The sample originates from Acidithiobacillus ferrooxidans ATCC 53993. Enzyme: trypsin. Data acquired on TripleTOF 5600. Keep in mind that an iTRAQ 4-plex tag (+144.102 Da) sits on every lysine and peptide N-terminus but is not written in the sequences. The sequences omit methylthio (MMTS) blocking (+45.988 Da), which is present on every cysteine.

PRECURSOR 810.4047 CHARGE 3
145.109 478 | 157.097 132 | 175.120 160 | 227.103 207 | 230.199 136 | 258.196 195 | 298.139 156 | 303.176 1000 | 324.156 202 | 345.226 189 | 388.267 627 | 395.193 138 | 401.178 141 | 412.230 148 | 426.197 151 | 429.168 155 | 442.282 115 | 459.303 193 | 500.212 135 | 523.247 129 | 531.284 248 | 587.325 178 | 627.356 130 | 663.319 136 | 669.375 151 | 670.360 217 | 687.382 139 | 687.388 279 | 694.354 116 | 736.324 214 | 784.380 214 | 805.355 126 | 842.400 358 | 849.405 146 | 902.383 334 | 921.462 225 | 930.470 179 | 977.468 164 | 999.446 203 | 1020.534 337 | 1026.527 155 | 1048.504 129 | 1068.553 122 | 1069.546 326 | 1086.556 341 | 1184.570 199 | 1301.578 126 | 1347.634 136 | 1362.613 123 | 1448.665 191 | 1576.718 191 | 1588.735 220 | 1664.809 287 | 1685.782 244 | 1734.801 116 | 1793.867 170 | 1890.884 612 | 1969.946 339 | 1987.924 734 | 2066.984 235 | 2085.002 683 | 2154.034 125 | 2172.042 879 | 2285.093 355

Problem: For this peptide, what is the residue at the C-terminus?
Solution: The residue is arginine (R).

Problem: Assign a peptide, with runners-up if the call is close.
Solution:
1. ISPPPEAQTYDNIGDRLDGAR, 99%

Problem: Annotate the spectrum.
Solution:
m/z 303.176: y3
m/z 2172.042: y20
m/z 1987.924: y18
m/z 2085.002: y19
m/z 1890.884: y17
m/z 145.109: tag ion
m/z 842.400: y8-NH3
m/z 1086.556: y10
m/z 1969.946: y18-H2O
m/z 1069.546: y10-NH3
m/z 1664.809: y15
m/z 687.388: y6
m/z 531.284: y5
m/z 2066.984: y19-H2O
m/z 670.360: y6-NH3
m/z 227.103: internal PE
m/z 324.156: internal PPE
m/z 1184.570: y11-NH3
m/z 258.196: b1
m/z 1448.665: y13-NH3
m/z 1576.718: y14-NH3
m/z 345.226: b2
m/z 1793.867: y16
m/z 175.120: y1
m/z 298.139: internal PEA
m/z 426.197: internal PEAQ
m/z 669.375: y6-H2O
m/z 401.178: y4-NH3
m/z 395.193: internal PPEA
m/z 230.199: a1
m/z 663.319: y18 3+
m/z 1347.634: y12-NH3
m/z 2154.034: y20-H2O
m/z 1068.553: y10-H2O
m/z 442.282: b3
Looks chimeric with: VASGQCIQALAPK [z=2] - y2 388.267, y3 459.303, b5 587.325, b6 736.324, b7 849.405, b8 977.468, b9 1048.504